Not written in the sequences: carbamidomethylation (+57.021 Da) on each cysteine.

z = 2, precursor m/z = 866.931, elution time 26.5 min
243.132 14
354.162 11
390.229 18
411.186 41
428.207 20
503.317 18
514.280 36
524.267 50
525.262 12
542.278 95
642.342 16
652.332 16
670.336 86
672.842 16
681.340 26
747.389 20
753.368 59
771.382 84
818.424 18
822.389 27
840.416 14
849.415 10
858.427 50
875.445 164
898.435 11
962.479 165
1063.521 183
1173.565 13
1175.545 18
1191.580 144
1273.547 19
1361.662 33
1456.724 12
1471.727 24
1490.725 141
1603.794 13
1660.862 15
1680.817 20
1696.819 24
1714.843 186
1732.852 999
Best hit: ELEGLQTSGADEITAAK
How sure: 0.99
Calculated mass: 1731.8527 Da
Bonds covered: 11 of 16
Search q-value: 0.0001
Species: Periconia digitata
Precursor neutral mass: 1731.847 Da
Peptide ends: one end was not made by the enzyme
Annotation:
  390.229 y4
  503.317 y5
  747.389 y7
  818.424 y8
  875.445 y9
  962.479 y10
  1063.521 y11
  1191.580 y12
  1361.662 y14
  681.340 y14 2+
  1490.725 y15
  1603.794 y16
  243.132 b2
  542.278 b5
  670.336 b6
  771.382 b7
  858.427 b8
  1173.565 y12-H2O
  672.842 y14-NH3 2+
  354.162 b3-H2O
  411.186 b4-H2O
  524.267 b5-H2O
  652.332 b6-H2O
  753.368 b7-H2O
  840.416 b8-H2O
  642.342 a6
  1732.852 p

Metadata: The sample was obtained from Periconia digitata. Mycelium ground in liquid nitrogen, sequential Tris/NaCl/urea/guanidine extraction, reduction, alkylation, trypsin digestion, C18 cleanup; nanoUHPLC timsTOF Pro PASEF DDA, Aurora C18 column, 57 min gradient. Sample conditions: strain: Y3 (CNCM I-4278); material: mycelium. The digestion used trypsin. The data come from timsTOF Pro.